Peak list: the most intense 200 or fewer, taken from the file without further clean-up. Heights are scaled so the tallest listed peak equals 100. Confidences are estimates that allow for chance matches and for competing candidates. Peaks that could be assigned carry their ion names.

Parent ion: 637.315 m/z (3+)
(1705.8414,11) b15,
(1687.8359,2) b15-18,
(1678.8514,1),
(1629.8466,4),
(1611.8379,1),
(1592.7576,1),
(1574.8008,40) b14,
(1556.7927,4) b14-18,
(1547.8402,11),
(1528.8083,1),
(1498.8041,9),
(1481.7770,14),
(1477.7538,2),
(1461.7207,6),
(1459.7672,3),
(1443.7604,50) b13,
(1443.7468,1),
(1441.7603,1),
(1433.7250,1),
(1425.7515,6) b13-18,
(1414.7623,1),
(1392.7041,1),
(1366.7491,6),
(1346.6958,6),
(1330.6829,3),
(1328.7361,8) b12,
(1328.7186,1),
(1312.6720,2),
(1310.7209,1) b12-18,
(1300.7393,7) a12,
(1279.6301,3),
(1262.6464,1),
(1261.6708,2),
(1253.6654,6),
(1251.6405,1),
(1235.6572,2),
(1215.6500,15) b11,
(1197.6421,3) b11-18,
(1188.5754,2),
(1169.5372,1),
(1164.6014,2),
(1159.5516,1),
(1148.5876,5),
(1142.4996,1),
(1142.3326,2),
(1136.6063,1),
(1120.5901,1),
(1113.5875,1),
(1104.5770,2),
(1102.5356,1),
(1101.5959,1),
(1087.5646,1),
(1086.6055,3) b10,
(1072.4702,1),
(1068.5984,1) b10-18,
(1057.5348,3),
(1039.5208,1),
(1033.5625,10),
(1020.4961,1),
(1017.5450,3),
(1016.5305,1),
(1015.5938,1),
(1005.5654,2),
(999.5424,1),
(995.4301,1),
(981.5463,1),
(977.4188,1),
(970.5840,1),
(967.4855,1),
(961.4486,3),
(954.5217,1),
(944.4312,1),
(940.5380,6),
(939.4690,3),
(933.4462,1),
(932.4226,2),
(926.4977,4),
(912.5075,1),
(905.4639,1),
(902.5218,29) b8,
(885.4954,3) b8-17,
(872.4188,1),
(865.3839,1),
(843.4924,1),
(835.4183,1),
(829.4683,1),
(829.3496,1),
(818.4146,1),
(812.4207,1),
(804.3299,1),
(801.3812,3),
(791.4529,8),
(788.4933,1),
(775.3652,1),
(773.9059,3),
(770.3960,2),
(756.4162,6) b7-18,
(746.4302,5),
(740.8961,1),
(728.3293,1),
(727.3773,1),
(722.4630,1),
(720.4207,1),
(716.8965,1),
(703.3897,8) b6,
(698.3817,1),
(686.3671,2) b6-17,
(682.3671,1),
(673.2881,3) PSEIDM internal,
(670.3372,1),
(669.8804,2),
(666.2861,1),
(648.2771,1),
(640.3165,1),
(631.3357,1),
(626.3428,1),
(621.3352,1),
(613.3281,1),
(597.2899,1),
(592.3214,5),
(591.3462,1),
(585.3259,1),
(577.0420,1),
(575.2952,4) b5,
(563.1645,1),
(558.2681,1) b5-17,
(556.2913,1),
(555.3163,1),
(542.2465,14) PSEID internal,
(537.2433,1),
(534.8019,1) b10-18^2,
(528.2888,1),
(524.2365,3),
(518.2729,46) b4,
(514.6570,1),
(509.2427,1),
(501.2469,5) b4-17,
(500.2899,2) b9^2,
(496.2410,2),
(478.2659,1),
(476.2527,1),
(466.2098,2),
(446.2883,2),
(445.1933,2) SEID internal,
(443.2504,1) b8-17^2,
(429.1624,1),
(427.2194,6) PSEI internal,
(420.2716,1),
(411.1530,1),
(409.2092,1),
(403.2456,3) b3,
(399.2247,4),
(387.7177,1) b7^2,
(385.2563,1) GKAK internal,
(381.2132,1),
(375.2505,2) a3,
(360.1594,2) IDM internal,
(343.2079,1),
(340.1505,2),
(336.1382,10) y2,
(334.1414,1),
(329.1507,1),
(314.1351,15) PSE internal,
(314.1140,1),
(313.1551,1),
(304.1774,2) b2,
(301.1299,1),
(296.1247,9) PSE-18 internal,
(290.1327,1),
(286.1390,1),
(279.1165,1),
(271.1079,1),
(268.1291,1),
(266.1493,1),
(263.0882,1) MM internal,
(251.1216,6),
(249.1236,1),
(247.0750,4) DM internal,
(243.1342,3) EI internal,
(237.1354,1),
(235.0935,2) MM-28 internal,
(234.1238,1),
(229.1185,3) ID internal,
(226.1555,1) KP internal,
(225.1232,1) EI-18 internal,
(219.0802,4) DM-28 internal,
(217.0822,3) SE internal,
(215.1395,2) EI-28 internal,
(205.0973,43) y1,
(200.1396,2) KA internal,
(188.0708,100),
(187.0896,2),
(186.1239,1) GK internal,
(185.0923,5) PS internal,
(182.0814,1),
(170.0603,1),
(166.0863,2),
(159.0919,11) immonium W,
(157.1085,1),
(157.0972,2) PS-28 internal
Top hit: RFVDGKAKPSEIDMMW
Chance of being right: 99%
PTMs: none; Chemical formula: C85H132N22O24S2; Calculated monoisotopic mass: 1908.9226 Da; Explained intensity: 53%; Taxon: Caenorhabditis elegans; Neutral mass: 1908.923 Da

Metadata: Organism of origin: Caenorhabditis elegans. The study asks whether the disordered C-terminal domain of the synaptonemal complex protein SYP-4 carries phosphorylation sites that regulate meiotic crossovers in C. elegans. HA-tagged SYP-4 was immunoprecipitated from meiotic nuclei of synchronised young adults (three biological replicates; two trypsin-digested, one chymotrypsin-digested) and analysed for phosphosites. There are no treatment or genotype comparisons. Sample details: strain: syp-4::ha(ie29); gfp::cosa-1(meIs8); genotype: HA-tagged SYP-4, GFP-tagged COSA-1; material: meiotic nuclei from germline; time: young adult (48 hours after L1); medium: peptone-enriched nematode growth medium with E. coli OP50; treatment: bait: anti-HA antibody (SYP-4::HA); extract: anti-HA immunoprecipitation, in-gel digestion. The sample was digested using chymotrypsin.